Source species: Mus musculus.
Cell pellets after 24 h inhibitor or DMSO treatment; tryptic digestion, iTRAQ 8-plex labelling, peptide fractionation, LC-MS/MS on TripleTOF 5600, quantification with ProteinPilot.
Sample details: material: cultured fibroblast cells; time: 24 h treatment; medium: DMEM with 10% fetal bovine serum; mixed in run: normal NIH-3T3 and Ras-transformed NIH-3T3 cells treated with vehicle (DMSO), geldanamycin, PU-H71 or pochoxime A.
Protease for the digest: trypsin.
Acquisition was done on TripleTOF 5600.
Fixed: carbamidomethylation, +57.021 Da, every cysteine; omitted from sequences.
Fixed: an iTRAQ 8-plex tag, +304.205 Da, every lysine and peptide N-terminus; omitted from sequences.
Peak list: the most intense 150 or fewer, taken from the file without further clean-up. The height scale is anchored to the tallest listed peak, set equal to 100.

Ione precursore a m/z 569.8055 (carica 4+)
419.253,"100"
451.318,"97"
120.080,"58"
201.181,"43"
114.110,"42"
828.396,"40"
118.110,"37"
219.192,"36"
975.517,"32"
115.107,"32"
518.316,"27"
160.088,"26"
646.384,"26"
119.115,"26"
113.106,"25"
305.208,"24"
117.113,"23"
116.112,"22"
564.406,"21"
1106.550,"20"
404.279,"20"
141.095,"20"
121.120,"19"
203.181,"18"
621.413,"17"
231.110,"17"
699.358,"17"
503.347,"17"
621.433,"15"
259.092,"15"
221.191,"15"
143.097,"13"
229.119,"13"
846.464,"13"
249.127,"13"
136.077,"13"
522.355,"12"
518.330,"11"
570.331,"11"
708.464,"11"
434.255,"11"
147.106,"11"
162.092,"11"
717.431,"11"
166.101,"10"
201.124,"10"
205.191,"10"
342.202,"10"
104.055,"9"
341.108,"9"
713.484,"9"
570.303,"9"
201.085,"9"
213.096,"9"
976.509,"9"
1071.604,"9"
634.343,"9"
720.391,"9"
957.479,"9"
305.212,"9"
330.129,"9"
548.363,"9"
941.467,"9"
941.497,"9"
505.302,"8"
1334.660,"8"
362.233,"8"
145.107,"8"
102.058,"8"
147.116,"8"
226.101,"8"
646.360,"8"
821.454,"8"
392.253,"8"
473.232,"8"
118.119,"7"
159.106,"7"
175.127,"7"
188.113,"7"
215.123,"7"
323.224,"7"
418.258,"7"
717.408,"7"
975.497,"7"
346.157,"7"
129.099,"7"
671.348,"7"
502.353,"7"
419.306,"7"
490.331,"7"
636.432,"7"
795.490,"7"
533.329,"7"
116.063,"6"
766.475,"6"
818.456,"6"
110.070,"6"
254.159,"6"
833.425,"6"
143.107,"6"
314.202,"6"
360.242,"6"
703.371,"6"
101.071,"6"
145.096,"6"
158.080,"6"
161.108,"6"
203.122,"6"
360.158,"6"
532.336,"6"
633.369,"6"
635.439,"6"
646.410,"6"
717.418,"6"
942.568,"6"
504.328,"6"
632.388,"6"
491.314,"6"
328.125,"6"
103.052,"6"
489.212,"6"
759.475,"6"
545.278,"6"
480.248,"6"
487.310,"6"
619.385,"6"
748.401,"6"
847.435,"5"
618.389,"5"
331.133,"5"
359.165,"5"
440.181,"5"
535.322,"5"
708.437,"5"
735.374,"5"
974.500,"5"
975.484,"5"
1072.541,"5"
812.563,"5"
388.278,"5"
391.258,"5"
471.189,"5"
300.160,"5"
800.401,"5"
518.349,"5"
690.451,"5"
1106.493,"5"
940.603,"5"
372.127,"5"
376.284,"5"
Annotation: {"101.071": "Imm-Q", "104.055": "Imm-M", "113.106": "reporter", "114.110": "reporter", "115.107": "reporter", "116.112": "reporter", "117.113": "reporter", "118.110": "reporter", "118.119": "reporter", "119.115": "reporter", "121.120": "reporter", "305.212": "whole tag", "330.129": "int(AEE)", "360.158": "int(EMV)", "391.258": "a1", "419.253": "b1", "451.318": "y1", "490.331": "a2", "518.330": "b2", "564.406": "y2", "618.389": "a3", "621.433": "y3", "646.384": "b3", "690.451": "y4-H2O", "708.464": "y4", "717.418": "b4", "795.490": "y5", "846.464": "b5", "942.568": "y6", "957.479": "b6-H2O", "975.497": "b6", "1071.604": "y7", "1106.550": "b7", "1334.660": "b9"}
Candidates:
  NVQAEEMVEFSSGLK, 0.99
Modifications: only the fixed ones
Chemical formula: C85[13C]14H162N24[15N]2O32S
Calculated monoisotopic mass: 2275.1980 Da
Precursor mass error: -2.2 ppm
Observed mass: 2275.193 Da